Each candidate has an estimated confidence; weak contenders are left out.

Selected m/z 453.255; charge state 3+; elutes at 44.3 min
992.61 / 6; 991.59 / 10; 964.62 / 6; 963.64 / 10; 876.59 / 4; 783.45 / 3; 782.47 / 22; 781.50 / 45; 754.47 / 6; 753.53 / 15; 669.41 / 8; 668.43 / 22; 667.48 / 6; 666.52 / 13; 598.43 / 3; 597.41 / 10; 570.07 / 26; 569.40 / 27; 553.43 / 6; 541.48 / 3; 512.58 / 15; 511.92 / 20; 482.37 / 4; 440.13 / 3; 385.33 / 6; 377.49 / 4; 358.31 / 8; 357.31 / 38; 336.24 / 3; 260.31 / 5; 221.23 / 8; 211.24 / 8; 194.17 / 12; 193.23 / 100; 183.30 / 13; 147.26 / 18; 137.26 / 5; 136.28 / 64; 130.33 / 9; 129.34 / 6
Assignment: GYDLRPDAIPIK
Estimated probability: 99%
Matched intensity: 55%
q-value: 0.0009
Protein match: Nebulin (NEB, P20929)
Residues whose order the peaks leave open: G1-Y2, L4-R5, P6-D7, A8-I9
Peaks accounted for: {"imm(Y)": 136.28, "y1": 147.26, "a2": 193.23, "b2": 221.23, "y2": 260.31, "b3": 336.24, "y3": 357.31, "y3 iso1": 358.31, "y7^2": 377.49, "y9^2": 511.92, "y5": 541.48, "y10^2": 569.40, "b11-18^2": 597.41, "y7": 753.53, "y7 iso1": 754.47}

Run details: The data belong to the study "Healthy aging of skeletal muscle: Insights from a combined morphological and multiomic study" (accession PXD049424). The sample under study is from Homo sapiens. Experimental condition: material: skeletal muscle biopsy; clinical group: healthy (no neuromuscular disorder); extract: whole tissue protein lysate, tryptic digest. Proteins were subjected to digestion with trypsin. MS instrument: Orbitrap Fusion Lumos | fragmentation: HCD. Fragments were measured at unit resolution, so match them within 0.5 m/z.